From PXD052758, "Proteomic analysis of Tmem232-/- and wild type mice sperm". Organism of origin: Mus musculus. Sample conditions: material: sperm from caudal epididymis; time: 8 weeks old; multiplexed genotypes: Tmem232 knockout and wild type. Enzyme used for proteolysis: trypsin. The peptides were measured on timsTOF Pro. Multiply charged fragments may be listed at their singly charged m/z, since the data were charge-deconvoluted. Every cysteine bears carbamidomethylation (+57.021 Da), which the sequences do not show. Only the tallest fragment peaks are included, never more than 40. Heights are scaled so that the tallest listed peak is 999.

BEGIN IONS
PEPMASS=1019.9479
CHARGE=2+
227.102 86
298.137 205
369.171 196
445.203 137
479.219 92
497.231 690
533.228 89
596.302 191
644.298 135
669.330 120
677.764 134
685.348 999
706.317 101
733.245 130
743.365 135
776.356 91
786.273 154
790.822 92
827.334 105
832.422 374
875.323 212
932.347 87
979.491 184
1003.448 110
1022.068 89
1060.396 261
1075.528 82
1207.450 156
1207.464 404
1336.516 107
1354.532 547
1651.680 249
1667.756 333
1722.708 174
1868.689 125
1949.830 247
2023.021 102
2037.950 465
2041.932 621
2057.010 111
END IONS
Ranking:
* LCGGDDDAAGQFFPEAAQVA [90%]
Chemical formula: C87H127N23O32S | Calculated mass: 2037.8738 Da | Matched intensity: 52% | Precursor neutral mass: 2037.881 Da | Stretches of unproven order: L1-D7, P14-A16, Q18-V19
Explained peaks: 227.102 = PE internal | 298.137 = PEA internal | 596.302 = PEAAQV internal | 685.348 = y7 | 733.245 = b7 | 786.273 = b8-H2O | 832.422 = y8 | 875.323 = b9 | 932.347 = b10 | 979.491 = y9 | 1060.396 = b11 | 1207.464 = b12 | 1336.516 = b13-H2O | 1354.532 = b13 | 1651.680 = b16 | 1722.708 = b17 | 1949.830 = b19